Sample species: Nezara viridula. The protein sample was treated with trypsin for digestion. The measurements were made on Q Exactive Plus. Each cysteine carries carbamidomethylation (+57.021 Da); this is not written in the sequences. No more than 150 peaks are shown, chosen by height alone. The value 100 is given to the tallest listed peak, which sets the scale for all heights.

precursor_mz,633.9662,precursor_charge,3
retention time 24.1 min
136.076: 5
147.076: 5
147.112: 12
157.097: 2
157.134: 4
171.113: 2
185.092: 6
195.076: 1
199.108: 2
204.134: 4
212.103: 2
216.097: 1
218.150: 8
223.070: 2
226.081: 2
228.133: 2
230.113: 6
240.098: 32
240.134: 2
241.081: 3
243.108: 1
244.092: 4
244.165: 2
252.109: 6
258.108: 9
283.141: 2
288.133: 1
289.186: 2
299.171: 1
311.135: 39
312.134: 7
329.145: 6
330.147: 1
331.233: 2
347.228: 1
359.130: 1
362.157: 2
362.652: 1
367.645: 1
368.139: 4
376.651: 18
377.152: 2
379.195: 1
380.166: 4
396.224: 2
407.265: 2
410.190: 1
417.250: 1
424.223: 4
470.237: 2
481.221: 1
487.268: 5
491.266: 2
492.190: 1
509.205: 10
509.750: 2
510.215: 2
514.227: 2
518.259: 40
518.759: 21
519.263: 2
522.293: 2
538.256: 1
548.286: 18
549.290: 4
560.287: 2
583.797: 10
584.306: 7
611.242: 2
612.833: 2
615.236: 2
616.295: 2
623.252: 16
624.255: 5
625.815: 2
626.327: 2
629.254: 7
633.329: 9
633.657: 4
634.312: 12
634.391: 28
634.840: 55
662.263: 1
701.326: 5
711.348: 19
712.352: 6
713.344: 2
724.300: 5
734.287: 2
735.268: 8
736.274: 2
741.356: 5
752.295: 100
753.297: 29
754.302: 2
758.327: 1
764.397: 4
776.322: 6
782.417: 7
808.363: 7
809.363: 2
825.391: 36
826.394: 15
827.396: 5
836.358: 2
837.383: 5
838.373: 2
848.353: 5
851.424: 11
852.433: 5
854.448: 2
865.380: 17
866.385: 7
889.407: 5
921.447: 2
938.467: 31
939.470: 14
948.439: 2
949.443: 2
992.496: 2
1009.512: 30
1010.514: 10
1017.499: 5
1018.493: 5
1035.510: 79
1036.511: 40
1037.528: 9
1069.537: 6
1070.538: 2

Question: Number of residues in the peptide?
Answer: 16 residues long.

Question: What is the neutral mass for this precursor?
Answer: By the relation M = (m/z − 1.00728) × 3, M is 1898.877 Da.

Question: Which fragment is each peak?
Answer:
147.112: y1
407.265: y3
204.134: y3(2+)
522.293: y4
764.397: y6
851.424: y7
1035.510: y9
518.259: y9(2+)
252.109: b2
380.166: b3
509.205: b4
623.252: b5
752.295: b6
376.651: b6(2+)
865.380: b7
1017.499: y9-H2O
509.750: y9-NH3(2+)
362.157: b3-H2O
734.287: b6-H2O
735.268: b6-NH3
367.645: b6-H2O(2+)
368.139: b6-NH3(2+)
848.353: b7-NH3
724.300: a6
837.383: a7
157.097: int. PS-CO
185.092: int. PS
216.097: int. EN-CO
226.081: int. EN-H2O
230.113: int. QE-CO
240.098: int. QE-H2O
243.108: int. NQ
244.092: int. EN
258.108: int. QE
514.227: int. PSSNQ
629.254: int. PSSNQD
377.152: b6(2+) M+1
518.759: y9(2+) M+1
519.263: y9(2+) M+2
624.255: b5 M+1
736.274: b6-NH3 M+1
753.297: b6 M+1
754.302: b6 M+2
852.433: y7 M+1
866.385: b7 M+1
1036.511: y9 M+1

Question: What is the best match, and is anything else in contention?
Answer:
#1 HNQENEIPSSNQDFIK 0.99

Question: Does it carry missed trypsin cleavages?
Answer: It has none.